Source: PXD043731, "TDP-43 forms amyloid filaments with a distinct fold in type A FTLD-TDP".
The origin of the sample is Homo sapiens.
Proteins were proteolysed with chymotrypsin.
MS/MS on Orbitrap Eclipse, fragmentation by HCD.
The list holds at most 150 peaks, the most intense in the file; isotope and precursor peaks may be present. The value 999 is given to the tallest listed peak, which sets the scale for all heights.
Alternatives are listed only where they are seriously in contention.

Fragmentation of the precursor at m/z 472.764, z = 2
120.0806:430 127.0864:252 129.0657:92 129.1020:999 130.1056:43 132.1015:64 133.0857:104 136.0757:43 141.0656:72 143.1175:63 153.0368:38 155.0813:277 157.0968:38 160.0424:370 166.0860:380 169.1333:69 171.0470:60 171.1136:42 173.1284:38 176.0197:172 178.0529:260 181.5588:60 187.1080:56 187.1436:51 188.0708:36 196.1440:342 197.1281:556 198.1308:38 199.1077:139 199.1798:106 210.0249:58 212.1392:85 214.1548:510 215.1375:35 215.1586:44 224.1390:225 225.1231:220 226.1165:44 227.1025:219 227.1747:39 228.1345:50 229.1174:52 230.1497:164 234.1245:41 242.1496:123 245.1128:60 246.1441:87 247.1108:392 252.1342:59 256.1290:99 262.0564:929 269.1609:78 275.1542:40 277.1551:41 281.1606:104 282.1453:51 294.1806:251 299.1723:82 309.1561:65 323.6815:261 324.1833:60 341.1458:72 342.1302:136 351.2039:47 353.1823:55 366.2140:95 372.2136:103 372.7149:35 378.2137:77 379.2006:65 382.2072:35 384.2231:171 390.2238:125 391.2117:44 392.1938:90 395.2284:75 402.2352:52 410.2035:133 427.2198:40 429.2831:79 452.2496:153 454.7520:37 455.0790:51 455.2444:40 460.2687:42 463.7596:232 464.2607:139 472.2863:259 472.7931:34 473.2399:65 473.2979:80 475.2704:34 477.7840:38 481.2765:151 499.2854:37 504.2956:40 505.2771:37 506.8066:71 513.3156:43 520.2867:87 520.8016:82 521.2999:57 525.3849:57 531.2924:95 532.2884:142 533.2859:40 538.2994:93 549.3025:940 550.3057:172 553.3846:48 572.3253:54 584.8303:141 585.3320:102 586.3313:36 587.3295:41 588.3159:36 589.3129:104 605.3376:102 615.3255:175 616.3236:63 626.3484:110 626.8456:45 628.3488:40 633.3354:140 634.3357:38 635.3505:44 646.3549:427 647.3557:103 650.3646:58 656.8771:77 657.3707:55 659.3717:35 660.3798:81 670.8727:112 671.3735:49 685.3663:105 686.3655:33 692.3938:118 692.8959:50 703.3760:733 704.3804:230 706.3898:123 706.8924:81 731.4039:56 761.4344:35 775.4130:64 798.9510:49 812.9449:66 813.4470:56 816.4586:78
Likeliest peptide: QLGPPGTKF
Reliability: almost certain
PTMs: none; Elemental formula: C44H69N11O12; Matched intensity: 40%; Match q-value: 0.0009; From protein: Ankyrin-2 (ANK2, Q01484); Organism: Homo sapiens; Measured neutral mass: 943.513 Da; Order not shown by the fragments: none
Peak identities:
- 120.0806: imm. F
- 166.0860: y1
- 214.1548: a2
- 215.1586: a2 13C
- 224.1390: b2-H2O
- 225.1231: b2-NH3
- 242.1496: b2
- 252.1342: internal GPP
- 256.1290: internal PGT
- 275.1542: y5(2+)
- 277.1551: y2-NH3
- 281.1606: b3-H2O
- 282.1453: b3-NH3
- 294.1806: y2
- 299.1723: b3
- 309.1561: internal GPPG
- 323.6815: y6(2+)
- 324.1833: y6(2+) 13C
- 353.1823: internal PPGT
- 378.2137: b4-H2O
- 379.2006: b4-NH3
- 384.2231: internal PGTK
- 390.2238: b8(2+)
- 395.2284: y3
- 452.2496: y4
- 463.7596: parent-H2O(2+)
- 464.2607: parent-H2O(2+) 13C
- 475.2704: b5-H2O
- 481.2765: internal PPGTK
- 531.2924: y5-H2O
- 532.2884: b6-H2O
- 549.3025: y5
- 550.3057: y5 13C
- 628.3488: y6-H2O
- 633.3354: b7-H2O
- 634.3357: b7-H2O 13C
- 646.3549: y6
- 647.3557: y6 13C
- 685.3663: y7-H2O
- 686.3655: y7-H2O 13C
- 703.3760: y7
- 704.3804: y7 13C
- 761.4344: b8-H2O
- 816.4586: y8